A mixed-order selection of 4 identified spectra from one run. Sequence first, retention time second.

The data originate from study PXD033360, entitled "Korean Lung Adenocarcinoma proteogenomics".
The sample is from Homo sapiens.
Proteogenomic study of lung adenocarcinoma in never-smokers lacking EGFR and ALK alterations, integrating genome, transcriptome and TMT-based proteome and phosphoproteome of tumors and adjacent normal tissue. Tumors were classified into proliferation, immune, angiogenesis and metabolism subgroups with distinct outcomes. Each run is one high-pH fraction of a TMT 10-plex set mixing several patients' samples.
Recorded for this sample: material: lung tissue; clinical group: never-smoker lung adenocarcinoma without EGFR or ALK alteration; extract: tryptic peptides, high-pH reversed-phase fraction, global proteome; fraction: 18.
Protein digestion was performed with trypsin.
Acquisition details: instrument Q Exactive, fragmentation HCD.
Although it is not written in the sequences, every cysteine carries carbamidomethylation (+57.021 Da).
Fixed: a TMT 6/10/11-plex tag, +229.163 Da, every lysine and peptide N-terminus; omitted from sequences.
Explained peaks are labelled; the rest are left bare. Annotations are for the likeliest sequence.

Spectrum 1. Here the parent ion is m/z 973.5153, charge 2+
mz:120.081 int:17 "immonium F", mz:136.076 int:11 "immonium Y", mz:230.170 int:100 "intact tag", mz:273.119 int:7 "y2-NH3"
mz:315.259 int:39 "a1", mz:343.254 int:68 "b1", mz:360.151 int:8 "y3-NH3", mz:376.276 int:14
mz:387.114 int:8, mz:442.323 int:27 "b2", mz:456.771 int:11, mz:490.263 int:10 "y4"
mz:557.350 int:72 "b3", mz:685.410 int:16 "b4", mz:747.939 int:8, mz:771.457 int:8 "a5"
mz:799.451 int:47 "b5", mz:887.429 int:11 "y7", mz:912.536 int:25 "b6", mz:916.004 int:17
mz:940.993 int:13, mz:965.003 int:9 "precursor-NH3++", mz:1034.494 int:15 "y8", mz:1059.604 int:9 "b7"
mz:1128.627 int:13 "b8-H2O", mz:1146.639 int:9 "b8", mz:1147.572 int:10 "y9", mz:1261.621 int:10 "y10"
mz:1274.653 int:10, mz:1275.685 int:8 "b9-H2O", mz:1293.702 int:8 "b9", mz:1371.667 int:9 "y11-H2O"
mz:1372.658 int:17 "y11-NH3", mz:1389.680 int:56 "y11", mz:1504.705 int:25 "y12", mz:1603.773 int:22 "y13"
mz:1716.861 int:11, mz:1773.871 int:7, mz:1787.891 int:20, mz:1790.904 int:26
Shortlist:
- LVDQNIFSFYLSRD - 99%
Eluted at 177.6 min

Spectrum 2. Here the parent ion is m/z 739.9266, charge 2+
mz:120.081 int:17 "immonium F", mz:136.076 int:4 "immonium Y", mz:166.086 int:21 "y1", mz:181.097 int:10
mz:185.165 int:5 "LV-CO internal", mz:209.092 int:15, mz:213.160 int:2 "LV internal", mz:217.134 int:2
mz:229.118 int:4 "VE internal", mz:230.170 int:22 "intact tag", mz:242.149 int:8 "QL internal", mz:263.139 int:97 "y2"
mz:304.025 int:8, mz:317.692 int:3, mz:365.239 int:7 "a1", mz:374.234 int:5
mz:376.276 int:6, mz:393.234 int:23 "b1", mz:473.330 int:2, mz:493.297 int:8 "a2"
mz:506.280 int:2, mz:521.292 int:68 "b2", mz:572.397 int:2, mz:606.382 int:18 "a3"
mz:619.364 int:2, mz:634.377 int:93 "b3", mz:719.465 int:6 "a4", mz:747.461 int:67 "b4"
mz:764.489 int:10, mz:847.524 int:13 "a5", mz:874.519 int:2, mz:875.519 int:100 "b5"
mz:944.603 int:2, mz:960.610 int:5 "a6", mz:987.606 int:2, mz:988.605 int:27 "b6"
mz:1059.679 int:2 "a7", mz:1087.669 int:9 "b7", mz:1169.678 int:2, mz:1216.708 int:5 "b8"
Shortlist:
- YQLLQLVEPF - 99%
Eluted at 181.6 min

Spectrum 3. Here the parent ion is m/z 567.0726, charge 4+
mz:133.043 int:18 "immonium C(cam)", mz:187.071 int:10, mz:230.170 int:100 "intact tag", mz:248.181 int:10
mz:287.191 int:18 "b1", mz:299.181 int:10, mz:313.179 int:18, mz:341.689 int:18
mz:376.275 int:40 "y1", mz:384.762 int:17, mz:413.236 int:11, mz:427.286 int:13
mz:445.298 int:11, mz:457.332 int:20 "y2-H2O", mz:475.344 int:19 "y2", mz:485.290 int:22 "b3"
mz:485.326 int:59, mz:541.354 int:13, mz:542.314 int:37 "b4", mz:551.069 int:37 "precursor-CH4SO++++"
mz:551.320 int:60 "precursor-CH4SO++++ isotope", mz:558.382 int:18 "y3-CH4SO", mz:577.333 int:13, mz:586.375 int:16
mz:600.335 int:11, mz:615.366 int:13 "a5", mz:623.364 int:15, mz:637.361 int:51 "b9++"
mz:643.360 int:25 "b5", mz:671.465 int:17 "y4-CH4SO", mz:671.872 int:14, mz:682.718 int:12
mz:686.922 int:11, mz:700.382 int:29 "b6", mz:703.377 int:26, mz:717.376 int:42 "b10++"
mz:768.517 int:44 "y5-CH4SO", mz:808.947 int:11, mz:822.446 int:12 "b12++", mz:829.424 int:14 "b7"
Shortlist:
- GPTGTGESKCPLM[+15.9949]VK - 90%
Eluted at 103.6 min

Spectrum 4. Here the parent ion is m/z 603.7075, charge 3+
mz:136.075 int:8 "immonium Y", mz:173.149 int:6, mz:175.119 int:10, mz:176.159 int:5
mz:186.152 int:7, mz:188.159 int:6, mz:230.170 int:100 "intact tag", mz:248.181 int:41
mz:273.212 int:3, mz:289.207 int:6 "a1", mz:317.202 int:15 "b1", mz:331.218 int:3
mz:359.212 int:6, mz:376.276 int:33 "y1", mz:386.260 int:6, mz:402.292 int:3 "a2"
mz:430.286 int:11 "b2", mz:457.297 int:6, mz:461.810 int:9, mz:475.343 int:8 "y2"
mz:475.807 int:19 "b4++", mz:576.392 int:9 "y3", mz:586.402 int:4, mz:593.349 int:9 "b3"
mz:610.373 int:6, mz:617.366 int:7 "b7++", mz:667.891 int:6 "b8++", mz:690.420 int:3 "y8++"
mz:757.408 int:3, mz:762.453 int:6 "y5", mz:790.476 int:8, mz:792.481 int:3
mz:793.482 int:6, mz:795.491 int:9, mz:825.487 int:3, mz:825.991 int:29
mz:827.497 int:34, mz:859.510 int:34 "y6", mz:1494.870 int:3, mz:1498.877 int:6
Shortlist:
- SIYKPGQ[+0.9840]TVK - 95%
Eluted at 115.8 min